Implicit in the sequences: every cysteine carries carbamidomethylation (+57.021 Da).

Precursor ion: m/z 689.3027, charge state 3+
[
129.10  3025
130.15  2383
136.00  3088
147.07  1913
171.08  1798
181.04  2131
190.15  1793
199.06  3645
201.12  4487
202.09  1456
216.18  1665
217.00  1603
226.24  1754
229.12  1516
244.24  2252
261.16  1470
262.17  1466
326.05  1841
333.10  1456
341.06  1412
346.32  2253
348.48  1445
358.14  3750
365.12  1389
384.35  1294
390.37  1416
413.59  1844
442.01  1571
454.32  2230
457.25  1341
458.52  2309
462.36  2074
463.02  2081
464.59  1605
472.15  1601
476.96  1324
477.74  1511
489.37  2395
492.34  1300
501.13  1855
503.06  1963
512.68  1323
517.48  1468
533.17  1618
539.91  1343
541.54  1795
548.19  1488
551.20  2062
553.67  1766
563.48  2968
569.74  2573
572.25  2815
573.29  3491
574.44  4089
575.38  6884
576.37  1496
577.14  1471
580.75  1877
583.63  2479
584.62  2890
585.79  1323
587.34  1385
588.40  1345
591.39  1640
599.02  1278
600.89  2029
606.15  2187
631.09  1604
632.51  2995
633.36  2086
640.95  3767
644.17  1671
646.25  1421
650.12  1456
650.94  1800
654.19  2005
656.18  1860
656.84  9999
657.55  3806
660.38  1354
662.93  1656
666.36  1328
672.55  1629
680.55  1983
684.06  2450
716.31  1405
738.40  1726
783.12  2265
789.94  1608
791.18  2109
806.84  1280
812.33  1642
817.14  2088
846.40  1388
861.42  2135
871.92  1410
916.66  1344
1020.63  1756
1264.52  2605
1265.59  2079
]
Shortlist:
- ESEPMEVDEDDSKIEADK: very high
Modified residues: none
Formula: C83H132N20O39S
Calculated mass: 2064.8681 Da
Precursor error: +8.8 ppm
Share of listed intensity explained: 17%
Bond coverage: 7 of 17
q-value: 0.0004
From protein: Heat shock protein STI1 (STI1, P15705)
Protein positions: 247-264
Taxon: Saccharomyces cerevisiae
Neutral mass: 2064.886 Da
Residues whose order the peaks leave open: E1-E3, P4-V7, D8-E9, D10-K13, A16-D17
Ion assignments: 129.10 is y1-H2O, 147.07 is y1, 199.06 is b2-H2O, 244.24 is y2-H2O, 333.10 is y3, 346.32 is b3, 462.36 is y4, 574.44 is b5 or y15³⁺, 575.38 is y5, 576.37 is y5 iso1, 1020.63 is y9, 1264.52 is y11, 1265.59 is y11 iso1

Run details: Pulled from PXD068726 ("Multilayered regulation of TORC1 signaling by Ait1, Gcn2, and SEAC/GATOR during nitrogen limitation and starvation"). Species sampled: Saccharomyces cerevisiae. The digestion used trypsin. What were the spectra measured on? Orbitrap Fusion Lumos. The fragment scans are low resolution (about ±0.5 m/z).